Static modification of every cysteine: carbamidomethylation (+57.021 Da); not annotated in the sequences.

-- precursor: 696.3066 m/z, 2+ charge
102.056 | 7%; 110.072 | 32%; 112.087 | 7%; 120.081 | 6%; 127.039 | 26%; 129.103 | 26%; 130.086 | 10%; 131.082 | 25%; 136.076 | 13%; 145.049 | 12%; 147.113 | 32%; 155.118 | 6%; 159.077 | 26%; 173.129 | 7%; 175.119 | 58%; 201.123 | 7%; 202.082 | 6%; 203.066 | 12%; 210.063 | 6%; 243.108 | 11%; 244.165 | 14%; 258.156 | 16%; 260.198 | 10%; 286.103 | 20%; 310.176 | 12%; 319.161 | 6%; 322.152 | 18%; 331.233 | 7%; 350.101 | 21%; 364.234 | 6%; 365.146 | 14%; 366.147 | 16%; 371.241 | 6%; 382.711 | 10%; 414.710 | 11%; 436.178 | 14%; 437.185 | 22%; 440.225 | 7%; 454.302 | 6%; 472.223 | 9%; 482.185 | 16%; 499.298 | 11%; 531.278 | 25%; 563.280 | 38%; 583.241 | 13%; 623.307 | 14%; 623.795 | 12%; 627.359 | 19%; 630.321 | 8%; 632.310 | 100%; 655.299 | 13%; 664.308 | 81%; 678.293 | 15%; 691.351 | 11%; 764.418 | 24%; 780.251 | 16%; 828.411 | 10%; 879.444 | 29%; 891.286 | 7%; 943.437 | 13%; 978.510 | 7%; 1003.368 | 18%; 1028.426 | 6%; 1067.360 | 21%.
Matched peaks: y1 175.119; y2 322.152; y5 691.351; y6 828.411; y6(2+) 414.710; y7 943.437; y7(2+) 472.223; b2 203.066; b3 350.101; y2-64 258.156; y3-64 371.241; y4-64 499.298; y5-64 627.359; y6-64 764.418; y6-64(2+) 382.711; y7-64 879.444; y7-64(2+) 440.225; y8-64 978.510; b3-64 286.103; precursor-64(2+) 664.308; imm H 110.072; imm R-17 112.087
Proposed sequence: SDM[Oxidation]VDHQQLM[Oxidation]R
Probability correct: 0.99
Calculated mass: 1390.5969 Da; Precursor mass error: +1.2 ppm; Backbone bonds with an ion: 7 of 10; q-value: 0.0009; Observed mass: 1390.599 Da; Order not shown by the fragments: S1-D2, Q7-L9

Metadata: The study's record names Caenorhabditis elegans and Homo sapiens. The enzyme used for digestion was trypsin. The spectra come from Q Exactive HF, and fragmentation was by HCD.